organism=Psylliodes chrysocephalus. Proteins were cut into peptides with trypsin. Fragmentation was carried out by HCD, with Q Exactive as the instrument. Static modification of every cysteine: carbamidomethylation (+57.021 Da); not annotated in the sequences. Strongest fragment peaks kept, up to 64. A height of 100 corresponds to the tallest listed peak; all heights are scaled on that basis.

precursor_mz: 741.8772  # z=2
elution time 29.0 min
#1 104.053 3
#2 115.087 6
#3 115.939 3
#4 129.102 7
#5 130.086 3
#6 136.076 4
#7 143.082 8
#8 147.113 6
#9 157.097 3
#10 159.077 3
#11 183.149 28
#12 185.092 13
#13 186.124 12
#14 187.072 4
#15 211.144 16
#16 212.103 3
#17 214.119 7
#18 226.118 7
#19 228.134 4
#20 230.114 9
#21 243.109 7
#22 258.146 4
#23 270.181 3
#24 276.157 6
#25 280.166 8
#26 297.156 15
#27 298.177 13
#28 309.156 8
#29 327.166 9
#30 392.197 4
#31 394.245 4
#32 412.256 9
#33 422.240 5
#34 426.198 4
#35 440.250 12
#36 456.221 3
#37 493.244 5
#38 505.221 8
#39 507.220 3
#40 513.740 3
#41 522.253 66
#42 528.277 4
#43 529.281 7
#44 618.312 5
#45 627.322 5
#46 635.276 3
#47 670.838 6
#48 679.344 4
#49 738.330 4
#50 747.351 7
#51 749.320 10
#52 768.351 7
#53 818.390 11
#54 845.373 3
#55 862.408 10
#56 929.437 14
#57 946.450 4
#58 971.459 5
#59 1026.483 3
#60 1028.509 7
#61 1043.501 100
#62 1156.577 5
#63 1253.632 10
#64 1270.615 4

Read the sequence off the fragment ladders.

The uncharged mass of the precursor at m/z 741.8772 (2+) is 1481.740 Da.

y-ion series, C-terminus onward, starting at 19.018 (water plus a proton):
y1 147.113: +128.095 = K
y2 276.157: +129.044 = E
y4 505.221: +229.064 = a gap that fits D + N (order open)
y5 618.312: +113.091 = L/I
y6 747.351: +129.039 = E
y7 818.390: +71.039 = A
y8 946.450: +128.060 = Q
y9 1043.501: +97.051 = P
y10 1156.577: +113.076 = L/I
y11 1253.632: +97.055 = P
Last y -> MH+ (whole peptide): 229.12 = a gap that fits Q + T (order open)

Start at 1.007 (a proton) and follow the b series from the N-terminus:
b2 143.082: +142.075 = perhaps A + A
b3 230.114: +87.032 = S
b4 327.166: +97.052 = P
b5 440.250: +113.084 = L/I

These singly charged ions give only part of the sequence: <gap 142.075>SPLPQAEL<gap 229.064>EK. Each L may be isoleucine.

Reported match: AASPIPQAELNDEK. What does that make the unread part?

- AA: calculated 142.074, observed 142.075
- ND: calculated 229.070, observed 229.064
Peptide mass: 1481.736 Da (calculated).

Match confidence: very high, 99%
Explained peaks: 1043.501 -> y9 | 522.253 -> y9 2+ | 183.149 -> int PI-CO | 211.144 -> int PI | 297.156 -> int PQA | 298.177 -> int SPI | 185.092 -> int SP | 440.250 -> b5 | 818.390 -> y7 | 1253.632 -> y11 | 230.114 -> b3 | 327.166 -> b4 | 412.256 -> a5 | 309.156 -> b4-H2O | 143.082 -> b2 | 280.166 -> int SPI-H2O | 505.221 -> y4 | 226.118 -> int PQ | 129.102 -> y1-H2O | 747.351 -> y6 | 147.113 -> y1 | 670.838 -> y12 2+ | 276.157 -> y2 | 115.087 -> a2 | 627.322 -> y11 2+ | 618.312 -> y5 | 1156.577 -> y10 | 422.240 -> b5-H2O | 228.134 -> int LN | 258.146 -> y2-H2O | 426.198 -> int PQAE | 946.450 -> y8 | 159.077 -> int AS | 212.103 -> b3-H2O | 157.097 -> int SP-CO | 513.740 -> y9-NH3 2+ | 130.086 -> y1-NH3 | 1026.483 -> y9-NH3
Probably co-isolated: NVNQVSYSVGAMSK (2+), giving 214.119 -> b2 | 456.221 -> b4 | 493.244 -> y5 | 679.344 -> y7 | 929.437 -> y9 | 1028.509 -> y10 | 1270.615 -> y12